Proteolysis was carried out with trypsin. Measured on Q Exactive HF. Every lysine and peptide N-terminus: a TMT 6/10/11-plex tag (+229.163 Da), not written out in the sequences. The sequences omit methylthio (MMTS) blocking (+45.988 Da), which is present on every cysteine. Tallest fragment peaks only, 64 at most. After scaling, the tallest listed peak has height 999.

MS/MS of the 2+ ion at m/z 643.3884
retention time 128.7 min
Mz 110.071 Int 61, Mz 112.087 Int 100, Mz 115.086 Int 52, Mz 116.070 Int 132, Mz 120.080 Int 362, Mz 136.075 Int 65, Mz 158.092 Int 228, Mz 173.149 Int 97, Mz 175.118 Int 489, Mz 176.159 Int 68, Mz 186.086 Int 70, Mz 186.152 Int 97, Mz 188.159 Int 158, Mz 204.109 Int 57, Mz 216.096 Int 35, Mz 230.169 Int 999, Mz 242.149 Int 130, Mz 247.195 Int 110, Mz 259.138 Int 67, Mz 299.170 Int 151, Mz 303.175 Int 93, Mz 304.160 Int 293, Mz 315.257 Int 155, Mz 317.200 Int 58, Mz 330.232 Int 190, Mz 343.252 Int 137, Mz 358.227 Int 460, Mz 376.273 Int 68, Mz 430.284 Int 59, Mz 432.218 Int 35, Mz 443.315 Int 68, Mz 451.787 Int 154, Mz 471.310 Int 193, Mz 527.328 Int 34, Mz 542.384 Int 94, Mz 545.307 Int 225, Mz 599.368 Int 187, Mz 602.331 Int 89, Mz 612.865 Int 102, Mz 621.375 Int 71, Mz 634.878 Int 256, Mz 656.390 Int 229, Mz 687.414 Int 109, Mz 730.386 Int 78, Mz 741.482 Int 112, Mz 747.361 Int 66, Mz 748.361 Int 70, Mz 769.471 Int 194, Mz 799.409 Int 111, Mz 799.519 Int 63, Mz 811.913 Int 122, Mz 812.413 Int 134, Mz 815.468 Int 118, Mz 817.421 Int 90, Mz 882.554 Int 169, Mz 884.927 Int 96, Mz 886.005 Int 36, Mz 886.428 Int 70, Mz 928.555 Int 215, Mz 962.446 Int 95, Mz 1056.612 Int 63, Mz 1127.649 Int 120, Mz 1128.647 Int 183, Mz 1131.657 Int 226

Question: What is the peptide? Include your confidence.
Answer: QLQGLLQTR (confident, 99%)

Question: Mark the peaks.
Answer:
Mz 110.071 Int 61 unknown, Mz 112.087 Int 100 immonium R-NH3, Mz 115.086 Int 52 unknown, Mz 116.070 Int 132 unknown, Mz 120.080 Int 362 unknown, Mz 136.075 Int 65 unknown, Mz 158.092 Int 228 y(1)-NH3, Mz 173.149 Int 97 unknown, Mz 175.118 Int 489 y(1), Mz 176.159 Int 68 unknown, Mz 186.086 Int 70 unknown, Mz 186.152 Int 97 unknown, Mz 188.159 Int 158 unknown, Mz 204.109 Int 57 unknown, Mz 216.096 Int 35 unknown, Mz 230.169 Int 999 intact tag, Mz 242.149 Int 130 unknown, Mz 247.195 Int 110 unknown, Mz 259.138 Int 67 y(2)-NH3, Mz 299.170 Int 151 LQG internal, Mz 303.175 Int 93 unknown, Mz 304.160 Int 293 unknown, Mz 315.257 Int 155 unknown, Mz 317.200 Int 58 unknown, Mz 330.232 Int 190 a(1), Mz 343.252 Int 137 unknown, Mz 358.227 Int 460 b(1), Mz 376.273 Int 68 unknown, Mz 430.284 Int 59 unknown, Mz 432.218 Int 35 unknown, Mz 443.315 Int 68 a(2), Mz 451.787 Int 154 unknown, Mz 471.310 Int 193 b(2), Mz 527.328 Int 34 unknown, Mz 542.384 Int 94 unknown, Mz 545.307 Int 225 unknown, Mz 599.368 Int 187 b(3), Mz 602.331 Int 89 unknown, Mz 612.865 Int 102 unknown, Mz 621.375 Int 71 unknown, Mz 634.878 Int 256 prec-NH3²⁺, Mz 656.390 Int 229 b(4), Mz 687.414 Int 109 y(6), Mz 730.386 Int 78 unknown, Mz 741.482 Int 112 a(5), Mz 747.361 Int 66 unknown, Mz 748.361 Int 70 unknown, Mz 769.471 Int 194 b(5), Mz 799.409 Int 111 unknown, Mz 799.519 Int 63 unknown, Mz 811.913 Int 122 unknown, Mz 812.413 Int 134 unknown, Mz 815.468 Int 118 y(7), Mz 817.421 Int 90 unknown, Mz 882.554 Int 169 b(6), Mz 884.927 Int 96 unknown, Mz 886.005 Int 36 unknown, Mz 886.428 Int 70 unknown, Mz 928.555 Int 215 y(8), Mz 962.446 Int 95 unknown, Mz 1056.612 Int 63 unknown, Mz 1127.649 Int 120 unknown, Mz 1128.647 Int 183 unknown, Mz 1131.657 Int 226 unknown
Further peaks fit a co-eluting peptide: LSDGQSFSQSDLQAGR/3 at m/z 642.32, with y(3) 303.18, b(2) 430.28, b(3) 545.31, b(4) 602.33, b(5) 730.39, b(6) 817.42